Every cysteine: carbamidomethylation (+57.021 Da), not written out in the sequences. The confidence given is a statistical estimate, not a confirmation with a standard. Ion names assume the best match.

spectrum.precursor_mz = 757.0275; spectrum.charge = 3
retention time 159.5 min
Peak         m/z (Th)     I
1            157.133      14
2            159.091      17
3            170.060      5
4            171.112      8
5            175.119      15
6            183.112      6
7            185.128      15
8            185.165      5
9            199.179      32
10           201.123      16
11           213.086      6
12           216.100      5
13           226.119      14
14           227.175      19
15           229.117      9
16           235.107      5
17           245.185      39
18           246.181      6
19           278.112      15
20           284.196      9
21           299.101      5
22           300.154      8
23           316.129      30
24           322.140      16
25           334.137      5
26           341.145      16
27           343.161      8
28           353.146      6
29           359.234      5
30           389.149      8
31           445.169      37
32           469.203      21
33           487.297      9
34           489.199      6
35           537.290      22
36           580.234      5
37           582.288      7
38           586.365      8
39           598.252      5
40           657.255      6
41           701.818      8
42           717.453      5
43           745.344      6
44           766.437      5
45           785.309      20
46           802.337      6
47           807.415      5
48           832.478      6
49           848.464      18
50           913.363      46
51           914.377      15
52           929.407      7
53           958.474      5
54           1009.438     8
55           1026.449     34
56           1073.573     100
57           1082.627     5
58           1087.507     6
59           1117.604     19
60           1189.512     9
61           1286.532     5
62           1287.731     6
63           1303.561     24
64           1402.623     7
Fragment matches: y2 at 245.185 | b2 at 316.129 | b3 at 445.169 | b5 at 657.255 | b6 at 785.309 | b7 at 913.363 | b8 at 1026.449 | b9 at 1189.512 | b10 at 1303.561 | b11 at 1402.623 | y2-H2O at 227.175 | b10-NH3 at 1286.532 | internal-VEA at 300.154 | internal-SYA at 322.140 | internal-PDQ at 341.145 | internal-NVE at 343.161 | internal-PDQQ at 469.203 | internal-PDQQL at 582.288 | imm(W) at 159.091
Proposed sequence: WEEPDQQLYNVEATSYALL - 0.99
Theoretical neutral mass: 2268.0586 Da
Backbone bonds with an ion: 10 of 18
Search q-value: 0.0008
Measured neutral mass: 2268.061 Da
Order not fixed by the main ion series: W1-E2, P4-D5, E12-A17

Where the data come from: Protein cleavage by trypsin. Instrument = Q Exactive Plus.